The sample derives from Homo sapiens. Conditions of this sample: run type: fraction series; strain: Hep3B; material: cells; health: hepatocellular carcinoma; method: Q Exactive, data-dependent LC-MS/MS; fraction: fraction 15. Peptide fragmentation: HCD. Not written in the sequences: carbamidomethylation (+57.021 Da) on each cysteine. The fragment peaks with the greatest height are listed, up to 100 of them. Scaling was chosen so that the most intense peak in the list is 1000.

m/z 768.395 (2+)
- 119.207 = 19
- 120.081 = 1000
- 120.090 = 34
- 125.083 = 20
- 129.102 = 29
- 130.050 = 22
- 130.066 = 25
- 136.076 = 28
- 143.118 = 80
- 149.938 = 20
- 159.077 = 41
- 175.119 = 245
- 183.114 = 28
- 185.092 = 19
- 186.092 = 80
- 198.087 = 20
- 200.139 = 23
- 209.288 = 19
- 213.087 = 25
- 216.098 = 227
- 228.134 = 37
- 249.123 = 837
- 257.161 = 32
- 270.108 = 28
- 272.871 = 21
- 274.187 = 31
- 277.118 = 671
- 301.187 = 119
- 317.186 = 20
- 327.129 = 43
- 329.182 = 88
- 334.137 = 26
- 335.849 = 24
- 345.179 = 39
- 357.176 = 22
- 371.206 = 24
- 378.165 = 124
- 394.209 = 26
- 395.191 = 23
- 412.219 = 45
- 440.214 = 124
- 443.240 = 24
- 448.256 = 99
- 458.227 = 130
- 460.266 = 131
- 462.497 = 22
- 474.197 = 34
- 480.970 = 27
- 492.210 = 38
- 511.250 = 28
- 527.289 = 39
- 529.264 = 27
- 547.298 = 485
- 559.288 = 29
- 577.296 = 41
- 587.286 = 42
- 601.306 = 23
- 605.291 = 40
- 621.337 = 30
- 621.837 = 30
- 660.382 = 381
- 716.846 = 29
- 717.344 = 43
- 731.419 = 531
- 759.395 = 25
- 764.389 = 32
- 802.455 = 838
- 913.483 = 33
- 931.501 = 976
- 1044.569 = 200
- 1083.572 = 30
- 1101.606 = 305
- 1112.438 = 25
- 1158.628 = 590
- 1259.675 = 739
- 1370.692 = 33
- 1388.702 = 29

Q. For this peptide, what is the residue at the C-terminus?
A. Arginine, written R.

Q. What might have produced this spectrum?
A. FETGGLEAALSWVR
Est. probability: 99%

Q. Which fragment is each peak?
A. 120.081 F immonium | 159.077 internal TG | 175.119 y1 | 198.087 internal TGG-H2O | 216.098 internal TGG | 228.134 internal GGL | 249.123 a2 | 257.161 y2-NH3 | 274.187 y2 | 277.118 b2 | 329.182 internal TGGL | 357.176 internal GGLE | 378.165 b3 | 443.240 y3-NH3 | 460.266 y3 | 474.197 b5-H2O | 492.210 b5 | 547.298 y4 | 577.296 a6 | 587.286 b6-H2O | 605.291 b6 | 621.337 y12-H2O^2 | 621.837 y12-H2O^2+i | 660.382 y5 | 731.419 y6 | 759.395 p-H2O^2 | 802.455 y7 | 913.483 y8-H2O | 931.501 y8 | 1101.606 y10 | 1158.628 y11 | 1259.675 y12 | 1370.692 y13-H2O | 1388.702 y13

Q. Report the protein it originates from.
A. Immunity-related GTPase family Q protein (IRGQ, Q8WZA9), residues 201 to 214.

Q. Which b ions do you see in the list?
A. b2, b3, b5 and b6.

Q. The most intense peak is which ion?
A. m/z 120.081 is due to F immonium, that is, the immonium ion of phenylalanine.